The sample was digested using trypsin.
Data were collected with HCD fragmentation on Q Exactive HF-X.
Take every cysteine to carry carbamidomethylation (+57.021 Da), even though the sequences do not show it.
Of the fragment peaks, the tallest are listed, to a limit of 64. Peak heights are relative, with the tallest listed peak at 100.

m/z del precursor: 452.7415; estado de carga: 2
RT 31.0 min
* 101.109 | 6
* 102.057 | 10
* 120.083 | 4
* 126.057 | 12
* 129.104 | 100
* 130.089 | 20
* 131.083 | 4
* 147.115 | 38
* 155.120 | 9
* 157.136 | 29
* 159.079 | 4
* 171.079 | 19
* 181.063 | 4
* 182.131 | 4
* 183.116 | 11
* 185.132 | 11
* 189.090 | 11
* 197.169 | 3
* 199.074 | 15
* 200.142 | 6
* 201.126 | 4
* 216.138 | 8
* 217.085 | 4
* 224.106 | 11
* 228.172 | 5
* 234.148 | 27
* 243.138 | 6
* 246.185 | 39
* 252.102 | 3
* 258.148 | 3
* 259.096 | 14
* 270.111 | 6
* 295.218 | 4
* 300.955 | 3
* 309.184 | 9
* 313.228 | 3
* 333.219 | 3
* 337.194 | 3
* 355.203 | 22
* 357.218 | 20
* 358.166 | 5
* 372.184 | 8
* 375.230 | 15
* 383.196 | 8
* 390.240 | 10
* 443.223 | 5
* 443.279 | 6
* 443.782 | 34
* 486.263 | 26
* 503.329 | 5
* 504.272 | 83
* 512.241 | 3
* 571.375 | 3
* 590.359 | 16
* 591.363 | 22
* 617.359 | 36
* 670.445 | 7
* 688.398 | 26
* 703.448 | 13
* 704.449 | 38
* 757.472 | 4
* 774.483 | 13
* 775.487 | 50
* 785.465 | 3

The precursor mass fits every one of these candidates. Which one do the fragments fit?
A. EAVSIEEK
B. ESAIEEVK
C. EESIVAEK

Select B (ESAIEEVK).

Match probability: 0.99
What each peak is:
- 101.109: imm(K)
- 102.057: a1
- 129.104: y1-H2O
- 130.089: y1-NH3
- 147.115: y1
- 189.090: a2
- 199.074: b2-H2O
- 217.085: b2
- 228.172: y2-H2O
- 246.185: y2
- 270.111: b3-H2O
- 309.184: y5 2+
- 357.218: y3-H2O
- 358.166: EEV internal
- 372.184: IEE internal
- 375.230: y3
- 383.196: b4-H2O
- 443.223: AIEE internal
- 486.263: y4-H2O
- 504.272: y4
- 512.241: b5-H2O
- 617.359: y5
- 688.398: y6